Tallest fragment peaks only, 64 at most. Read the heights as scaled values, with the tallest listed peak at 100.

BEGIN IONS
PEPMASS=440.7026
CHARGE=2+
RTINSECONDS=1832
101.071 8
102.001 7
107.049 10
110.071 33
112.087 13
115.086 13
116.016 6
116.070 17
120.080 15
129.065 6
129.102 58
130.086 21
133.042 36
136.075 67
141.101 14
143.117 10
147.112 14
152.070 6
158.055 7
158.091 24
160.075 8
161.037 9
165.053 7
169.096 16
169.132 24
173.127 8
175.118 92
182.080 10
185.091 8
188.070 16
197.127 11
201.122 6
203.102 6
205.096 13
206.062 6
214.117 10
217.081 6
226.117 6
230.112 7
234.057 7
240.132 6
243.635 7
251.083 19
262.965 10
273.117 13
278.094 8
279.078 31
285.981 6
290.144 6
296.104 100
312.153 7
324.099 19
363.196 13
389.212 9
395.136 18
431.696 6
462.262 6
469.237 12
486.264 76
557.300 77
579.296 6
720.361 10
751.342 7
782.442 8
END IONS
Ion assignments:
175.12  y1
290.14  y2
389.21  y3
486.26  y4
243.64  y4++
557.30  y5
720.36  y6
324.10  b2
395.14  b3
158.09  y1-NH3
273.12  y2-NH3
469.24  y4-NH3
133.04  a1
296.10  a2
431.70  precursor-H2O++
141.10  internal AP-CO
169.10  internal AP
169.13  internal PV-CO
197.13  internal PV
312.15  internal PVD
112.09  R-NH3 immonium
136.08  Y immonium
Putative peptide: C(cam)YAPVDR
Confidence: 99%
Alternative assignments: none
PTMs: carbamidomethylation on C1
Chemical formula: C37H57N11O12S
Theoretical neutral mass: 879.3909 Da
Precursor error: -0.3 ppm
Intensity explained: 57%
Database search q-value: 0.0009
Specificity: one end was not made by the enzyme

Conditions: In terms of species, the sample is from Brugia malayi. Sample conditions: material: microfilariae; time: microfilariae; treatment: PNGase F deglycosylation in 18O water; extract: total tryptic peptides (no enrichment). Protease: trypsin. The fragmentation method was HCD, and the measurements were made on Q Exactive.